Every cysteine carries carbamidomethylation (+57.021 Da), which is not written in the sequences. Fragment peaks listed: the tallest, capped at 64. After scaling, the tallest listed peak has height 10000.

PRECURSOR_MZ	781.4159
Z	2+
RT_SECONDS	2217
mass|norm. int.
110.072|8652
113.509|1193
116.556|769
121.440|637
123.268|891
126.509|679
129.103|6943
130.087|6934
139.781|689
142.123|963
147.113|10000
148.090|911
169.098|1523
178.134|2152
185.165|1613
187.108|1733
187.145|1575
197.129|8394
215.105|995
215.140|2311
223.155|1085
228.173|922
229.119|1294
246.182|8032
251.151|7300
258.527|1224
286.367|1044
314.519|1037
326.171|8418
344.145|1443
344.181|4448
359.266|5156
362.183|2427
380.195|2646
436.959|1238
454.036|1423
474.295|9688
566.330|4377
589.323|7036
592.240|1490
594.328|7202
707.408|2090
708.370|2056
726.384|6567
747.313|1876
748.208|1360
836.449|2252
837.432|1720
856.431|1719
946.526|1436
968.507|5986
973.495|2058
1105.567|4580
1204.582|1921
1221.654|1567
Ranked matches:
  LTELHLEHN[+0.9840]DLVK, confident, 99%
Monoisotopic mass: 1560.8148 Da
Share of listed intensity explained: 81%
Protein: Leucine-rich repeat transmembrane neuronal protein 1 (LRRTM1, Q86UE6)
Residues: 211-223
Taxon: Homo sapiens
Order not fixed by the main ion series: L1-T2
Ion assignments: Imm-H 110.072 | y1-H2O 129.103 | y1-NH3 130.087 | y1 147.113 | a2 187.145 | b2-H2O 197.129 | b2 215.140 | internal LH-CO 223.155 | y2-H2O 228.173 | internal DL 229.119 | y2 246.182 | internal LH 251.151 | b3-H2O 326.171 | internal N[+0.9840]DL 344.145 | b3 344.181 | y3 359.266 | internal ELH-H2O 362.183 | internal ELH 380.195 | y4 474.295 | a5 566.330 | y5 589.323 | b5 594.328 | b6 707.408 | b12++ 708.370 | y6 726.384 | b7 836.449 | y8 968.507 | b8 973.495 | y9 1105.567

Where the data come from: The sample was sourced from Homo sapiens. The protease here was trypsin. Precursors were fragmented using HCD.